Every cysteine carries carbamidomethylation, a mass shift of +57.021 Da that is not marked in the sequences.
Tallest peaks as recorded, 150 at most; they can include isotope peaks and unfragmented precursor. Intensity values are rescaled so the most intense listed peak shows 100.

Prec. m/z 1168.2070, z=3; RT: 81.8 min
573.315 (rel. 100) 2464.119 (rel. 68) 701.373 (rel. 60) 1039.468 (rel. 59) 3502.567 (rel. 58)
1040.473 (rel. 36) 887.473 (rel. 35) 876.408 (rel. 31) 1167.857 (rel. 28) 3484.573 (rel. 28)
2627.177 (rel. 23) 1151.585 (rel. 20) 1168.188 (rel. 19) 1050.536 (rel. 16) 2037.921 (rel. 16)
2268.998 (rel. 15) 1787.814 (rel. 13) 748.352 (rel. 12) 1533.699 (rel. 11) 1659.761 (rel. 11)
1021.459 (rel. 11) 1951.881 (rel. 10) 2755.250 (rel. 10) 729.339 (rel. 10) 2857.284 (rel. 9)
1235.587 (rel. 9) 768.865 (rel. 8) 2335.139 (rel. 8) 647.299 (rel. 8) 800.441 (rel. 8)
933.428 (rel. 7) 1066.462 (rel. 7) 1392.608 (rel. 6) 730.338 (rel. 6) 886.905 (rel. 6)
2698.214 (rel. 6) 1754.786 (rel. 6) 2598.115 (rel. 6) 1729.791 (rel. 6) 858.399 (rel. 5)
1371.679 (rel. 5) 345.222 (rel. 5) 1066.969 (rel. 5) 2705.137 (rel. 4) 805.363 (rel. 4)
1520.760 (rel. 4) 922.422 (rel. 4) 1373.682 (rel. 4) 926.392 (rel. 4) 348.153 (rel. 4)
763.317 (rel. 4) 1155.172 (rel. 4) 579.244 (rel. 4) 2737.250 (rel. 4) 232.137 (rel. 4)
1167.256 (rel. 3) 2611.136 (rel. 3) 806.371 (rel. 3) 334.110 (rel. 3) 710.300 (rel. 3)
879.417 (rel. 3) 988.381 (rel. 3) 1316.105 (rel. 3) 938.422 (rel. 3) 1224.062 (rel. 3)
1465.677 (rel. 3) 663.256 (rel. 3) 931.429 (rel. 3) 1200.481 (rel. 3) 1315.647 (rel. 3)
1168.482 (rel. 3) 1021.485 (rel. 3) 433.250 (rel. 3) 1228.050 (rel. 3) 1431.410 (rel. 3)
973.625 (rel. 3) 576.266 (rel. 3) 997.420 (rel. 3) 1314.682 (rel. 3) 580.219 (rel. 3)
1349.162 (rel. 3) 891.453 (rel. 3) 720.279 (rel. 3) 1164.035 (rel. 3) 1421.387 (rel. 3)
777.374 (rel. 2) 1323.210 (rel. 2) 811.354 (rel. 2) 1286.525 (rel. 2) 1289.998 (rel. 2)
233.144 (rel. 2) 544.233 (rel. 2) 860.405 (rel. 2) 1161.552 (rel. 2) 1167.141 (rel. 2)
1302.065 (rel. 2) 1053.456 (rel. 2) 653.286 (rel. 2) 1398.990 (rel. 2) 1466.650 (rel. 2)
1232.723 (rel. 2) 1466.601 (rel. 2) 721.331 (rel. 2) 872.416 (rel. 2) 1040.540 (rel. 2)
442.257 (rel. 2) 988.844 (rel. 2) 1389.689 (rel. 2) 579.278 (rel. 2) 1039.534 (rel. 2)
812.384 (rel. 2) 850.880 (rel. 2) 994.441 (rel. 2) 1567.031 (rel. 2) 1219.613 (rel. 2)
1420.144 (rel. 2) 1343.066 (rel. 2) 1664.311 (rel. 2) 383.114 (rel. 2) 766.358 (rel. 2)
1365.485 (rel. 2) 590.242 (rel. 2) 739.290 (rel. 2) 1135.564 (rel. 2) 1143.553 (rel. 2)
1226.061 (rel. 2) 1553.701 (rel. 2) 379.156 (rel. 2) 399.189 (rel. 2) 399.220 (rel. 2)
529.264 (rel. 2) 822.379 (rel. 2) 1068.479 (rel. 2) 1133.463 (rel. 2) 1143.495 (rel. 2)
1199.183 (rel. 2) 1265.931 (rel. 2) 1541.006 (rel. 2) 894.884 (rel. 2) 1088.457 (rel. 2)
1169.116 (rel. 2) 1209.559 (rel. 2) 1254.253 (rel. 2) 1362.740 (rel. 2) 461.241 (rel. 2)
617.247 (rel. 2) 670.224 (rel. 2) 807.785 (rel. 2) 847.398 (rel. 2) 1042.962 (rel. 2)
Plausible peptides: {"FEAIDATGAYPVTESYGAQCGYTYSVQPMLGR": "99%"}
Monoisotopic mass: 3501.5857 Da; Matched intensity: 61%; Bond coverage: 22 of 31; Observed mass: 3501.599 Da; Order taken from the database: F1-A3, P11-V12, T13-E14, S15-Y16, G17-A18, G21-Y22, P28-M29, G31-R32
What each peak is: y2 = 232.137, y3 = 345.222, y5 = 573.315, y6 = 701.373, y7 = 800.441, y8 = 887.473, y9 = 1050.536, y10 = 1151.585, y12 = 1371.679, y13++ = 766.358, y14 = 1659.761, y16 = 1787.814, y18 = 2037.921, y22 = 2464.119, y23 = 2627.177, y24 = 2698.214, y25 = 2755.250, b3 = 348.153, b4 = 461.241, b5 = 576.266, b6 = 647.299, b7 = 748.352, b8 = 805.363, b9 = 876.408, b10 = 1039.468, b12 = 1235.587, b14 = 1465.677, y25-H2O = 2737.250, y26-NH3++ = 1420.144, b9-H2O = 858.399, b10-H2O = 1021.459, b17-H2O = 1754.786, b24-H2O = 2598.115, a8 = 777.374, prec = 3502.567, b8 isotope = 806.371, b10 isotope = 1040.473

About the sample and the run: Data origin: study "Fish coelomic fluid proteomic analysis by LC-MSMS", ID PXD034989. For digestion, trypsin was used. Instrument for these spectra: timsTOF Pro.